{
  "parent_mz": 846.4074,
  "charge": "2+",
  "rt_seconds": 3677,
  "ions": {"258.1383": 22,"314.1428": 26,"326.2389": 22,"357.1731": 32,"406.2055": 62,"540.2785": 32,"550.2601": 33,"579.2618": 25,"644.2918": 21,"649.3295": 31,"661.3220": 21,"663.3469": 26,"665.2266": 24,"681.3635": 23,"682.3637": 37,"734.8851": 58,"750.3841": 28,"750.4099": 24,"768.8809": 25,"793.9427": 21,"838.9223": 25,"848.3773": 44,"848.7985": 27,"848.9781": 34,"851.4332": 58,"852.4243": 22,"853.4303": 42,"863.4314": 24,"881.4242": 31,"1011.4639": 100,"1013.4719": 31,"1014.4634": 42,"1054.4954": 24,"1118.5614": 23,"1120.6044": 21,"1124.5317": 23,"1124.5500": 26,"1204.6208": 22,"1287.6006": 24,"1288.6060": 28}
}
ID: GSLFYLC(cam)TTSGVC(cam)VK
Assignment confidence: 0.99
Elemental formula: C74H118N18O23S2
Theoretical neutral mass: 1690.8059 Da
Share of listed intensity explained: 27%
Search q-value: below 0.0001
Source protein: Armadillo repeat-containing X-linked protein 2 (ARMCX2, Q7L311)
Location: 594-608
Taxon: Homo sapiens
Measured neutral mass: 1690.800 Da
Matched peaks: y6+ (649.3295) | b6-H2O+ (663.3469) | b6+ (681.3635) | y7+ (750.3841) | y8+ (851.4332) | y9+ (1011.4639) | y10+ (1124.5500) | y11+ (1287.6006) | y11+ isotope (1288.6060)

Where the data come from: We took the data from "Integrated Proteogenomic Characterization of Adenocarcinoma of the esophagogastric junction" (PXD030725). The sample derives from Homo sapiens. Sample conditions: material: esophagogastric junction tissue. Protease for the digest: trypsin. Data acquired on autoflex.